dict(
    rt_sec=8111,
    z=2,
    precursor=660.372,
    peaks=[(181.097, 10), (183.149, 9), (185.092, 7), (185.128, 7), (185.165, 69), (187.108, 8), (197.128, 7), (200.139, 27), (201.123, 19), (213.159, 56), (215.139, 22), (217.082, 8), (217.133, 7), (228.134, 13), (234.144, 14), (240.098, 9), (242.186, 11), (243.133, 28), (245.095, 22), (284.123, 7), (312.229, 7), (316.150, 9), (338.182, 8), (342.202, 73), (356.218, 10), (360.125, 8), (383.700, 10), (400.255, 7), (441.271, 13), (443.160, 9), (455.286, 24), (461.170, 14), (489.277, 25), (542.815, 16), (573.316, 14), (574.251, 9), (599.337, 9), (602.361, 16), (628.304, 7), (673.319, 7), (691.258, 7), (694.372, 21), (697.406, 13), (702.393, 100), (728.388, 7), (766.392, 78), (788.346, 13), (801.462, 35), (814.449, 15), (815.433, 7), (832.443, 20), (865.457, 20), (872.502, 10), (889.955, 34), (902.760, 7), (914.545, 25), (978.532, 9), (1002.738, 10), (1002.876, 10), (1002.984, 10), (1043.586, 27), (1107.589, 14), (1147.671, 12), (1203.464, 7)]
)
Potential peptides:
  VIEIVPLAYM(ox)R	very likely
PTMs: oxidation on M10
Molecular formula: C61H102N14O16S
Intensity explained: 47%
Backbone bonds with an ion: 4 of 10
Fragment ions:
185.165  a2
213.159  b2
342.202  b3
356.218  internal-IEI
383.700  y6²⁺
455.286  b4
702.393  y6-CH4SO
766.392  y6
801.462  y7-CH4SO
865.457  y7
914.545  y8-CH4SO
978.532  y8
1043.586  y9-CH4SO
1107.589  y9
Probably co-isolated: VTHLFVPM(ox)ASGAM(ox)ISGIGR (3+), giving b2 201.123, b3 338.182, y5 489.277, y6 602.361, b6 697.406

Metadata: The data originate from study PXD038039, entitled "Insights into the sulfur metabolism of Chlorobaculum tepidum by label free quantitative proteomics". Biological source: Chlorobaculum tepidum TLS. Sample details: material: whole cell lysate; time: 40 hours post incubation. The protein sample was treated with trypsin for digestion. Fragmentation was done with HCD.